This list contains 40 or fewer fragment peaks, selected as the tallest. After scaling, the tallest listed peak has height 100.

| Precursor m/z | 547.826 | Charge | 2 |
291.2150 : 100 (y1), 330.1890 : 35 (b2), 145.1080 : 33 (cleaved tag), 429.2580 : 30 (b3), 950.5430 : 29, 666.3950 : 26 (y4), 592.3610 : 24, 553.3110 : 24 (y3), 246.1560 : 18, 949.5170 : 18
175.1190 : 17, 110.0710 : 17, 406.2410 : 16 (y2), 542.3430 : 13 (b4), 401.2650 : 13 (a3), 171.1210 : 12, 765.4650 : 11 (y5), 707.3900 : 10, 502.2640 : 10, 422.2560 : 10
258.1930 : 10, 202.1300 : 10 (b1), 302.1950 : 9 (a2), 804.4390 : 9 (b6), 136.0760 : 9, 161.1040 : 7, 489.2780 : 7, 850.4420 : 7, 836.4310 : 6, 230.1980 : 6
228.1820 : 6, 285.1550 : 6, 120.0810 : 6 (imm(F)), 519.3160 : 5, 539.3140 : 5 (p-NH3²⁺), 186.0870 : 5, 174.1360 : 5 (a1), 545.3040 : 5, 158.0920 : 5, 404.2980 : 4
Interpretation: [+144.1021]-GQVLFDK[+144.1021] - 99%
Calculated monoisotopic mass: 1093.6375 Da; Matched intensity: 58%; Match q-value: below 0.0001; Neutral mass: 1093.637 Da; Order not fixed by the main ion series: none

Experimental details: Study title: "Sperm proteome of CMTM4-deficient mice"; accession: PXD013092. The biological source of the sample is Mus musculus. Recorded for this sample: material: sperm; itraq mix: Cmtm4 knockout and wild type. Peptides were generated by digestion with trypsin. The measurements were made on Q Exactive.